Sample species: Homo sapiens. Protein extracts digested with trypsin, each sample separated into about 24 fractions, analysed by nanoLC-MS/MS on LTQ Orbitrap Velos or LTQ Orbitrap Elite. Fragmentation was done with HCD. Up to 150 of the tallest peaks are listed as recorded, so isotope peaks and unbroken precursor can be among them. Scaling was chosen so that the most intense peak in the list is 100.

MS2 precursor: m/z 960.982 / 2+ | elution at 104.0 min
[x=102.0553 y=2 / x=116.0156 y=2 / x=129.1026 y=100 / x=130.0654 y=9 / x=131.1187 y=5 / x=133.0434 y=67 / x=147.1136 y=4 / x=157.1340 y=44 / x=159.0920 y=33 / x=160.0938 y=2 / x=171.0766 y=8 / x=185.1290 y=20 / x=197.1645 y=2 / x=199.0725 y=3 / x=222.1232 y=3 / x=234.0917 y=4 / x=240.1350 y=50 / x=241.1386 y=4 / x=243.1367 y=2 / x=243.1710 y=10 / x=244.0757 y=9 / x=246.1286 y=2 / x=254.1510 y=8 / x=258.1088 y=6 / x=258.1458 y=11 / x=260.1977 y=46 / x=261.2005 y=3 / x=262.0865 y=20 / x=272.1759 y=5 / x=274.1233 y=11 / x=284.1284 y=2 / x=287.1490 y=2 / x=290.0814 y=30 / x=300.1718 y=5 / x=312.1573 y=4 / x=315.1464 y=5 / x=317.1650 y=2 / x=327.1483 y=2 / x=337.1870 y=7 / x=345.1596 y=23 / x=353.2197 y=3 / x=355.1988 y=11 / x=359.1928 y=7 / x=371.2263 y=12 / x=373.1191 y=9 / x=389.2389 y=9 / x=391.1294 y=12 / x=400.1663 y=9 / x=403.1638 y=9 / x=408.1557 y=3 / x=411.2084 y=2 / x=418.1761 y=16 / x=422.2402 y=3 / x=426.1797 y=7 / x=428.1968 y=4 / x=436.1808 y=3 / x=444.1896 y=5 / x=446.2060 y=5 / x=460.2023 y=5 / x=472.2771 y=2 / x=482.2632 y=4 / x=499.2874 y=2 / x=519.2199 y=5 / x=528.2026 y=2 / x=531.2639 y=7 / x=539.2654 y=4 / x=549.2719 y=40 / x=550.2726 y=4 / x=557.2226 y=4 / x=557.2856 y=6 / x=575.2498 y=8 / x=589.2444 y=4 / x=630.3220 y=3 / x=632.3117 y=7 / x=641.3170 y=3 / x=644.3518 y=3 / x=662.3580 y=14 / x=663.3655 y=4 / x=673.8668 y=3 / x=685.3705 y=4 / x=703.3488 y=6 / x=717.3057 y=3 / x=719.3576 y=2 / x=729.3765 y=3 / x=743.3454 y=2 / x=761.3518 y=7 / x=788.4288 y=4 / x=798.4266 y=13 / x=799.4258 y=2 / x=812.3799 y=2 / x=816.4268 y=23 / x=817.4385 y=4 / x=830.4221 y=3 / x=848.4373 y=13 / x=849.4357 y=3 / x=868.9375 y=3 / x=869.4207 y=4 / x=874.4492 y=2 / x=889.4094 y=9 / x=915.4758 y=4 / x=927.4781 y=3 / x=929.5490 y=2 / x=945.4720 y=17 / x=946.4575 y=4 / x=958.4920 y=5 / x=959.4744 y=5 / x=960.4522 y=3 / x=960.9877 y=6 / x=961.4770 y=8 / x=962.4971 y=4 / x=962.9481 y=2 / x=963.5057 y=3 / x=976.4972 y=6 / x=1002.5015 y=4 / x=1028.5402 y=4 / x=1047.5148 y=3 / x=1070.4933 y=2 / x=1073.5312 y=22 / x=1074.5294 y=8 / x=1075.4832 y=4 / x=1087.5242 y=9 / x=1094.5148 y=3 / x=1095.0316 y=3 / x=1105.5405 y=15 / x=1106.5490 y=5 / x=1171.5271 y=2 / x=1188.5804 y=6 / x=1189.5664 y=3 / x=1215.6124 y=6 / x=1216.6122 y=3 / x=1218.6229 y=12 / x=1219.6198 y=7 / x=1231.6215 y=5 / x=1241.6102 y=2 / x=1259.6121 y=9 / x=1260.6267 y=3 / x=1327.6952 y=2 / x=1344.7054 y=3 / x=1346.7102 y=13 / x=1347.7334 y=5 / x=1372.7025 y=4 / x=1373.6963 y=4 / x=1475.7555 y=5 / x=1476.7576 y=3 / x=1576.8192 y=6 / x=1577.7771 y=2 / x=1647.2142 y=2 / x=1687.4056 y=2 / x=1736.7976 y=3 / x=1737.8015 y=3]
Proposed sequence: ALC(cam)TEKLEQWLC(cam)EKL
Match confidence: 99%
Modifications: carbamidomethylation on C3 and carbamidomethylation on C12; Bond coverage: 12 of 14; Source protein: Alpha-lactalbumin (LALBA, P00709); Position in protein: 128-142
Marked peaks: 260.20 y2, 389.24 y3, 549.27 y4, 662.36 y5, 848.44 y6, 976.50 y7, 1105.54 y8, 1218.62 y9, 1346.71 y10, 673.87 y10++, 1475.76 y11, 1576.82 y12, 185.13 b2, 345.16 b3, 446.21 b4, 575.25 b5, 703.35 b6, 816.43 b7, 945.47 b8, 1073.53 b9, 1259.61 b10, 1372.70 b11, 243.17 y2-NH3, 371.23 y3-H2O, 531.26 y4-H2O, 644.35 y5-H2O, 830.42 y6-H2O, 958.49 y7-H2O, 1087.52 y8-H2O, 729.38 y11-H2O++, 327.15 b3-H2O, 428.20 b4-H2O, 798.43 b7-H2O, 1241.61 b10-H2O, 157.13 a2, 317.17 a3, 1231.62 a10, 1344.71 a11, 960.99 prec++, 234.09 int(C(cam)T-CO), 240.14 int(EK-H2O), 243.14 int(LE), 244.08 int(C(cam)T-H2O), 246.13 int(LC(cam)-CO), 258.11 int(EQ), 258.15 int(EK), 262.09 int(C(cam)T), 272.18 int(WL-CO), 274.12 int(LC(cam)), 287.15 int(QW-CO), 290.08 int(C(cam)E), 300.17 int(WL), 315.15 int(QW), 359.19 int(TEK), 373.12 int(C(cam)TE-H2O), 391.13 int(C(cam)TE), 400.17 int(C(cam)EK-H2O), 403.16 int(LC(cam)E), 418.18 int(C(cam)EK), 426.18 int(EQW-H2O), 444.19 int(EQW), 460.20 int(WLC(cam)), 472.28 int(TEKL), 499.29 int(KLEQ), 589.24 int(WLC(cam)E), 102.06 Imm-E, 133.04 Imm-C(cam), 159.09 Imm-W, 160.09 Imm-W M+1, 241.14 int(EK-H2O) M+1, 261.20 y2 M+1, 550.27 y4 M+1, 663.37 y5 M+1, 799.43 b7-H2O M+1, 849.44 y6 M+1, 1074.53 b9 M+1, 1106.55 y8 M+1, 1219.62 y9 M+1, 1373.70 b11 M+1, 1476.76 y11 M+1